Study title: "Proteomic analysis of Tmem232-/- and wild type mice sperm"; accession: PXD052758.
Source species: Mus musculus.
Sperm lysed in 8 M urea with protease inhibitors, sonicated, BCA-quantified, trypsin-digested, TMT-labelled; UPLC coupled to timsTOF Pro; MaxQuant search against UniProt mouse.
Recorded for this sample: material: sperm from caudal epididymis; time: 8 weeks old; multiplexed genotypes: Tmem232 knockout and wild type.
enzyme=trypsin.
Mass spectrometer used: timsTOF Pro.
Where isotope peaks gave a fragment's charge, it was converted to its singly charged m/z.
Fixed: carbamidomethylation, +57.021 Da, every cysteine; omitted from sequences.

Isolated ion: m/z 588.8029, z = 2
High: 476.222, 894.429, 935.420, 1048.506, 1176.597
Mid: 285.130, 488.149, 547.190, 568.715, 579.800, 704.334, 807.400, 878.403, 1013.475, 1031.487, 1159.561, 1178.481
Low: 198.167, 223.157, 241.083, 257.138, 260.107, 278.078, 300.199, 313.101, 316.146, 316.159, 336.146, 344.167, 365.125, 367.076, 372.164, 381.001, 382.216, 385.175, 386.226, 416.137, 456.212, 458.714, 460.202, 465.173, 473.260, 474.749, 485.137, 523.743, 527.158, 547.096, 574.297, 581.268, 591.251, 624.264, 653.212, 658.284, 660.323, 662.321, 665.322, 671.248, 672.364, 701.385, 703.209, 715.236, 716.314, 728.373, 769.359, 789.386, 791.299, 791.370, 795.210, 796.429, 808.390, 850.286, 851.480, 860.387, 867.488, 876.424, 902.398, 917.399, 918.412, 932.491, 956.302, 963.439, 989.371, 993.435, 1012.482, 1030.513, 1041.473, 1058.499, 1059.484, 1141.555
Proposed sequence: KLGSSLDWDR
Chance of being right: 0.99
Mods: none
Elemental formula: C51H81N15O17
Precursor mass error: -1.9 ppm
Explained intensity: 57%
Backbone bonds with an ion: 7 of 9
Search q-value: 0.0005
Residues the ladder does not order: W8-R10
Peak labels: 476.222 y3, 579.800 parent-H2O 2+, 591.251 y4, 701.385 b7, 704.334 y5, 791.370 y6, 860.387 y7-H2O, 878.403 y7, 917.399 y8-H2O, 935.420 y8, 1031.487 y9-NH3, 1048.506 y9, 1176.597 parent